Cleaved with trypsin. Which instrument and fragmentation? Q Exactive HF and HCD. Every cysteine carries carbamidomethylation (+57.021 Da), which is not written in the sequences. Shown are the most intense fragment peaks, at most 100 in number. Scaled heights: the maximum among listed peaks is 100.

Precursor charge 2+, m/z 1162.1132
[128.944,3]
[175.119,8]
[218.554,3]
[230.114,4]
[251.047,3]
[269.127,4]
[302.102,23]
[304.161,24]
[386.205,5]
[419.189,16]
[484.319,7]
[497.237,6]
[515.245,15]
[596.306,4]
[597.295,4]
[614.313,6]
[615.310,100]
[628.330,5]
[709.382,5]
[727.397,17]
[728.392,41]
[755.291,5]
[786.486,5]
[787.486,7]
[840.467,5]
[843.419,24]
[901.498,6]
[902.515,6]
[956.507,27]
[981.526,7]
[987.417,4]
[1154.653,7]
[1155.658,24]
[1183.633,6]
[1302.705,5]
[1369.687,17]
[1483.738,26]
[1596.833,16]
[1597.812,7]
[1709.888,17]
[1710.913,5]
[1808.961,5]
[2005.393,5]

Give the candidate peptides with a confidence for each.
{"VTQGEVLLNGENILDLPVDER": "almost certain"}

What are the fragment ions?
y1	175.119
internal TQ	230.114
y2	304.161
b4	386.205
y3	419.189
b5-H2O	497.237
b5	515.245
b6-H2O	596.306
b6-NH3	597.295
b6	614.313
y5	615.310
b7-H2O	709.382
b7	727.397
y6	728.392
y7	843.419
y8	956.507
y10	1183.633
y12	1369.687
y13	1483.738
y14	1596.833
y15	1709.888
y16	1808.961